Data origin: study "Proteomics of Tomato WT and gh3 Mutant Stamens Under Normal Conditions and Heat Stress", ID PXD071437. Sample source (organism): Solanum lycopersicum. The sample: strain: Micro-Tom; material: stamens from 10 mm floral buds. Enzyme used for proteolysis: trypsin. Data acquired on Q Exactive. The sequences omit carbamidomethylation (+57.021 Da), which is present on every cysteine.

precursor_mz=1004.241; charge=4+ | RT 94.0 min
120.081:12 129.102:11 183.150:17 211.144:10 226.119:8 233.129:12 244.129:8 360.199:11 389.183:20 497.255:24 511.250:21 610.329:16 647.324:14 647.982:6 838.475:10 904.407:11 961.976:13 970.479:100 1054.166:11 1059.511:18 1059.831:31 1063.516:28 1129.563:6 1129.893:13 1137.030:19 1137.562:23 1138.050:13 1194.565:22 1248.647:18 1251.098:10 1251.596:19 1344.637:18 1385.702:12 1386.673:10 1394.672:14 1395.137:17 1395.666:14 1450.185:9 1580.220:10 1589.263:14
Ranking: {"GVSIDGVPLPYQTGEIDFGEPGTNGQHSFYQLIHQGR": "90%"}
Modifications: none
Formula: C179H265N49O57
Share of listed intensity explained: 73%
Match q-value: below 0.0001
Observed mass: 4012.935 Da
Labelled peaks:
m/z 120.081: imm F
m/z 129.102: a2+
m/z 183.150: int PL-CO
m/z 211.144: int PL
m/z 226.119: b3-H2O+
m/z 244.129: b3+
m/z 360.199: y3+
m/z 389.183: int PYQ
m/z 497.255: y4+
m/z 511.250: b6-H2O+
m/z 610.329: b7-H2O+
m/z 647.324: y17+++
m/z 838.475: b9+
m/z 961.976: y17-NH3++
m/z 970.479: y17++
m/z 1059.511: y28+++
m/z 1063.516: y19++
m/z 1129.563: y30+++
m/z 1129.893: y30+++ iso1
m/z 1137.030: y20++
m/z 1194.565: y21++
m/z 1248.647: y10+
m/z 1251.098: y22++
m/z 1251.596: y22++ iso1
m/z 1385.702: y11+
m/z 1394.672: y25++
m/z 1450.185: y26-NH3++
m/z 1580.220: y28-NH3++